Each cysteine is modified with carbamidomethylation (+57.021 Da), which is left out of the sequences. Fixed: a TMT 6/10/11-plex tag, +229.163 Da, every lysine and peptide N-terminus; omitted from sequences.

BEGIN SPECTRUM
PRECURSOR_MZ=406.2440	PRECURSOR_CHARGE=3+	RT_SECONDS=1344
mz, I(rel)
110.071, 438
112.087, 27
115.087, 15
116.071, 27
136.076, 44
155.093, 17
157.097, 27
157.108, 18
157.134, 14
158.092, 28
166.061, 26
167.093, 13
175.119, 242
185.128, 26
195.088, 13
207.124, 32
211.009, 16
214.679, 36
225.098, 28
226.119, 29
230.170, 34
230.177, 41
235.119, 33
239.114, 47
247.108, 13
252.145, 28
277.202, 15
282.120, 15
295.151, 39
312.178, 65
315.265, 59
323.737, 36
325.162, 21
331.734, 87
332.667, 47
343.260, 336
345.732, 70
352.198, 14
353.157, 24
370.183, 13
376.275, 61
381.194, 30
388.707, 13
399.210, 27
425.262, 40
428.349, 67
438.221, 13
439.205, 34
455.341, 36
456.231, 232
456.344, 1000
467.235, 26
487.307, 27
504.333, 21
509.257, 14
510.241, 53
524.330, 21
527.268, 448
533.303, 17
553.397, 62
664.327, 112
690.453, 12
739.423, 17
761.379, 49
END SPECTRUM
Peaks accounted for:
* 175.119 = y1
* 312.178 = y2
* 399.210 = y3
* 456.231 = y4
* 527.268 = y5
* 664.327 = y6
* 332.667 = y6++
* 761.379 = y7
* 381.194 = y7++
* 690.453 = b4
* 345.732 = b4++
* 157.108 = y1-H2O
* 158.092 = y1-NH3
* 295.151 = y2-NH3
* 438.221 = y4-H2O
* 439.205 = y4-NH3
* 509.257 = y5-H2O
* 510.241 = y5-NH3
* 207.124 = int. PH-CO
* 225.098 = int. SH
* 235.119 = int. PH
* 282.120 = int. GSH
* 353.157 = int. HAGS
* 110.071 = imm. H
* 112.087 = imm. R-NH3
* 230.170 = tag ion
Sequence: LIPHAGSHR
Est. probability: 90%
Modifications: only the fixed ones; Elemental formula: C51[13C]4H90N17[15N]O13; Monoisotopic mass: 1215.7039 Da; Backbone bonds with an ion: 7 of 8; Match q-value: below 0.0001; Observed mass: 1215.710 Da; Order not shown by the fragments: L1-I2

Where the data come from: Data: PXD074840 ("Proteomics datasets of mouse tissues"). In terms of species, the sample is from Mus musculus. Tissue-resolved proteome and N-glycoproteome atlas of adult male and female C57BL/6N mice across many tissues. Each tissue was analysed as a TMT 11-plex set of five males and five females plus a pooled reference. Sample conditions: strain: C57BL/6N; sex: male and female mixed in TMT set. Proteolytic enzyme: trypsin. Instrument: Orbitrap Exploris 240, HCD.